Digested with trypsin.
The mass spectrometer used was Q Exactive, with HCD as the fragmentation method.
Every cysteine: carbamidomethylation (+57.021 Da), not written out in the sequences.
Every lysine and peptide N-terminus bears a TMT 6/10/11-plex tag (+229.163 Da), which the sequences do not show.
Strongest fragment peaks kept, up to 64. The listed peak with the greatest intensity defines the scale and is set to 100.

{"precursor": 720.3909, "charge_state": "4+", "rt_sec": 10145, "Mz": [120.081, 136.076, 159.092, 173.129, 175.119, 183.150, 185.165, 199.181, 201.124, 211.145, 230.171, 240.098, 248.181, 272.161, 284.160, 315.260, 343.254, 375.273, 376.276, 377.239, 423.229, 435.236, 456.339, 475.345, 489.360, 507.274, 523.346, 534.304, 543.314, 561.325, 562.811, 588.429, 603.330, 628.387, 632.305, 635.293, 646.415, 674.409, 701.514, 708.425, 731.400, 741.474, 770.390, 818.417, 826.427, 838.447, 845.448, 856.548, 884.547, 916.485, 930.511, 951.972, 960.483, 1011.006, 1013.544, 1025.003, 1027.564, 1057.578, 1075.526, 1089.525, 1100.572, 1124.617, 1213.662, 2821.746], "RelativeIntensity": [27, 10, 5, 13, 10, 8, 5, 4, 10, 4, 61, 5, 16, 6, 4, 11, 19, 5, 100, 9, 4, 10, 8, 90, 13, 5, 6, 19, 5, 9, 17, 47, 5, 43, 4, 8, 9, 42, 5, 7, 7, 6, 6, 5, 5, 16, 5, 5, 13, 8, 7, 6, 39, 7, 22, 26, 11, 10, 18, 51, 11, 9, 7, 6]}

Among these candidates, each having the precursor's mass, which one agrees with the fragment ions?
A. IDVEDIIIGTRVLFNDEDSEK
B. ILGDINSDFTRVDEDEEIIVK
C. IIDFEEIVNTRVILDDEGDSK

Option B. How many b and y ions does each candidate match? 2 for A, 14 for B and 3 for C.

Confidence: 99%
Identified fragments:
y1 376.276
y2 475.345
whole tag 230.171
b17 2+ 1089.525
y3 588.429
b4 628.387
b15 2+ 960.483
imm F 120.081
b16 2+ 1025.003
b1 343.254
b13 2+ 838.447
a1 315.260
b8 1057.578
b2 456.339
b11 2+ 731.400
b15-NH3 2+ 951.972
b5 741.474
y4 701.514